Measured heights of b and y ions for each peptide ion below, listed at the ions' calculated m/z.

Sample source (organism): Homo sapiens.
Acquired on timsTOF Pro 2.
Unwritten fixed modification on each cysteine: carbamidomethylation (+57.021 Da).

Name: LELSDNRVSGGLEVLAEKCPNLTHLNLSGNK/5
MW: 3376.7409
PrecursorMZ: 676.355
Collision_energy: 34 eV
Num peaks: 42
243.134 66 b2
318.177 49 y3
356.218 35 b3
405.209 37 y4
441.743 49 y8²⁺
443.250 51 b4
492.267 42 y9²⁺
518.293 42 y5
558.277 37 b5
564.786 61 b11²⁺
605.831 45 y11²⁺
632.336 58 y6
654.357 49 y12²⁺
672.320 69 b6
685.849 28 b13²⁺
734.372 24 y13²⁺
735.383 86 b14²⁺
745.420 49 y7
791.925 24 b15²⁺
798.420 37 y14²⁺
828.421 32 b7
862.941 44 y15²⁺
882.479 29 y8
898.460 72 y16²⁺
927.489 8 b8
955.002 100 y17²⁺
956.013 58 b18²⁺
983.527 41 y9
1004.536 71 y18²⁺
1014.521 32 b9
1069.057 15 y19²⁺
1071.543 32 b10
1096.611 28 y10
1128.564 87 b11
1210.654 20 y11
1226.137 28 y23²⁺
1241.648 32 b12
1307.707 25 y12
1370.691 18 b13
1467.737 47 y13
1469.759 8 b14
1653.881 27 b16

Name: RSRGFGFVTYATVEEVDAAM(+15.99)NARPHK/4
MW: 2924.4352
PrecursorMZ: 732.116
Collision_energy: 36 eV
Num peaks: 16
400.242 63 b3
504.772 23 b9²⁺
608.363 31 y5
672.346 100 b12²⁺
721.881 76 b13²⁺
722.406 34 y6
742.352 57 y13²⁺
786.402 63 b14²⁺
791.886 61 y14²⁺
850.923 60 b15²⁺
869.441 45 y7
900.457 38 b16²⁺
940.478 23 y8
957.971 77 b17²⁺
1011.515 53 y9
1029.008 46 b19²⁺

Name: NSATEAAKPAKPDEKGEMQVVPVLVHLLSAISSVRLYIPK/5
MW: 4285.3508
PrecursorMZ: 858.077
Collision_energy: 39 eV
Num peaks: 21
244.166 40 y2
374.167 23 b4
503.210 40 b5
531.819 57 y9²⁺
574.247 41 b6
723.938 42 y13²⁺
798.405 28 b16²⁺
849.009 59 y15²⁺
898.543 53 y16²⁺
955.085 39 y17²⁺
992.476 33 b19²⁺
1042.010 100 b20²⁺
1053.146 53 y19²⁺
1062.631 34 y9
1069.564 13 b11
1091.544 51 b21²⁺
1152.214 40 y21²⁺
1189.605 60 b23²⁺
1246.147 31 b24²⁺
1246.752 37 y11
1410.686 7 b14